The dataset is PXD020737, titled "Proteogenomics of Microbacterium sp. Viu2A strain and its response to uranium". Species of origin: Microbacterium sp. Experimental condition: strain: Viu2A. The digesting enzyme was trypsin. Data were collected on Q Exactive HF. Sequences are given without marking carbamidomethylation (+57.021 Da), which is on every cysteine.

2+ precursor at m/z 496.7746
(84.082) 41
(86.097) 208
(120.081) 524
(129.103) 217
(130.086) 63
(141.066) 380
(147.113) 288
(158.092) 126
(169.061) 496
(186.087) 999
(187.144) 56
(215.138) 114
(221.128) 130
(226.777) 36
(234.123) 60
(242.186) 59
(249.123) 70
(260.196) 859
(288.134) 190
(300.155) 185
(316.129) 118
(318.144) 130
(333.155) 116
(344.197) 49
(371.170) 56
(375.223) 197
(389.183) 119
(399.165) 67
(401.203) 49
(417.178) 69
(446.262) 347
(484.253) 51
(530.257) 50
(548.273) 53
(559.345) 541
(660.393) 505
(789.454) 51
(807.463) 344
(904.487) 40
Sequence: ANFTIADIK, probability 0.50; else ANFTIADLK, probability 0.50
Annotated peaks under the best match: 84.08 [immonium K-NH3]; 86.10 [immonium L/I]; 120.08 [immonium F]; 129.10 [y(1)-H2O]; 130.09 [y(1)-NH3]; 147.11 [y(1)]; 158.09 [a(2)]; 169.06 [b(2)-NH3]; 186.09 [b(2)]; 187.14 [int. TI-CO]; 215.14 [int. TI]; 221.13 [int. FT-CO]; 242.19 [y(2)-H2O]; 249.12 [int. FT]; 260.20 [y(2)]; 300.16 [int. IAD]; 316.13 [b(3)-NH3]; 333.16 [b(3)]; 375.22 [y(3)]; 401.20 [int. TIAD]; 417.18 [b(4)-NH3]; 446.26 [y(4)]; 530.26 [b(5)-NH3]; 559.35 [y(5)]; 660.39 [y(6)]; 789.45 [y(7)-H2O]; 807.46 [y(7)]